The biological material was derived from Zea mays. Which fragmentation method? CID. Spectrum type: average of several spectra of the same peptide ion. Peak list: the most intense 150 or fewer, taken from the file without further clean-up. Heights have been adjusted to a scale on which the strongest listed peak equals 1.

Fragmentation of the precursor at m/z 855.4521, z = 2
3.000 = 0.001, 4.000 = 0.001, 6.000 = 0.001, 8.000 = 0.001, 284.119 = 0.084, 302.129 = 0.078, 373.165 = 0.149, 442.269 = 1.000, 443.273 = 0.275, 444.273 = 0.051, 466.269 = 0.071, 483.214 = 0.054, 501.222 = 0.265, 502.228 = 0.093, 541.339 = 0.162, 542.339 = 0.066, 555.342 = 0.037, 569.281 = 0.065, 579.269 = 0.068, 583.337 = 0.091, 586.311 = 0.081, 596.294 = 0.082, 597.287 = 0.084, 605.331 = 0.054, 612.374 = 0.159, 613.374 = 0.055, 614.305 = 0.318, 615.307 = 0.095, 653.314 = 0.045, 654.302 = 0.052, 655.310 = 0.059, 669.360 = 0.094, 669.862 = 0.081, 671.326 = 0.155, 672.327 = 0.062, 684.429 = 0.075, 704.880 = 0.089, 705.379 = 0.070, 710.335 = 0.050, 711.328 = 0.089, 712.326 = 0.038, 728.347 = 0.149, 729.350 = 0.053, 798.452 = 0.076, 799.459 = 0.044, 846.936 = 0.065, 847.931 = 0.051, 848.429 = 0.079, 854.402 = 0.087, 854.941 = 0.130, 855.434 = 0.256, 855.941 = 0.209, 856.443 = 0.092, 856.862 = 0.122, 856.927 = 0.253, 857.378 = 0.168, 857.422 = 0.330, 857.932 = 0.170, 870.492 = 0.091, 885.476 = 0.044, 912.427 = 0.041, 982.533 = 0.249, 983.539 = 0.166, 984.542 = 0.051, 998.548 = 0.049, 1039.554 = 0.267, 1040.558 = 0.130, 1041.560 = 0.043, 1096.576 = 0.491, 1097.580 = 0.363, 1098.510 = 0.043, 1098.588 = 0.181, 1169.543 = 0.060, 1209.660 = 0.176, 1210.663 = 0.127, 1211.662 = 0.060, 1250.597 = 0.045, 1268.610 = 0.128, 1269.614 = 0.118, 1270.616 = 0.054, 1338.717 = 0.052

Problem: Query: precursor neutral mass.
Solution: 1708.890 Da, i.e. (m/z − 1.00728) × 2.

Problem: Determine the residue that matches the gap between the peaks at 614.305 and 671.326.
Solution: The gap amounts to 57.021; the matching residue is glycine (G) at residue mass 57.021.

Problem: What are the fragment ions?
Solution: b3-H2O (284.119), b3 (302.129), b4 (373.165), y4 (442.269), y4+i (443.273), y4+2i (444.273), b5-H2O (483.214), b5 (501.222), b5+i (502.228), y5 (541.339), y5+i (542.339), a6 (586.311), b6-H2O (596.294), y12²⁺ (605.331), y6 (612.374), y6+i (613.374), b6 (614.305), b6+i (615.307), b7-H2O (653.314), b7-NH3 (654.302), y13²⁺ (669.360), y13²⁺+i (669.862), b7 (671.326), b7+i (672.327), y14²⁺ (704.880), y14²⁺+i (705.379), b8-H2O (710.335), b8-NH3 (711.328), b8-NH3+i (712.326), b8 (728.347), b8+i (729.350), y7 (798.452), y7+i (799.459), prec-NH3²⁺ (846.936), prec²⁺ (855.434), prec²⁺+i (855.941), prec²⁺+2i (856.443), y8 (885.476), b10 (912.427), y9 (982.533), y9+i (983.539), y9+2i (984.542), y10 (1039.554), y10+i (1040.558), y10+2i (1041.560), y11 (1096.576), y11+i (1097.580), b11 (1098.510), y11+2i (1098.588), b12 (1169.543), y12 (1209.660), y12+i (1210.663), y12+2i (1211.662), b13-H2O (1250.597), b13 (1268.610), b13+i (1269.614), b13+2i (1270.616)

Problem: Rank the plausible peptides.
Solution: DSVAQLGGPSWAVPLGR
Conf.: 0.99

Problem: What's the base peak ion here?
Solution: The annotation at m/z 442.269 is y4, which stands for the last 4 residues (PLGR), charge 1+.

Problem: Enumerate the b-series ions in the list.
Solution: b3, b4, b5, b6, b7, b8, b10, b11, b12 and b13.

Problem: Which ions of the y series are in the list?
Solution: y4, y5, y6, y7, y8, y9, y10, y11, y12, y13 and y14.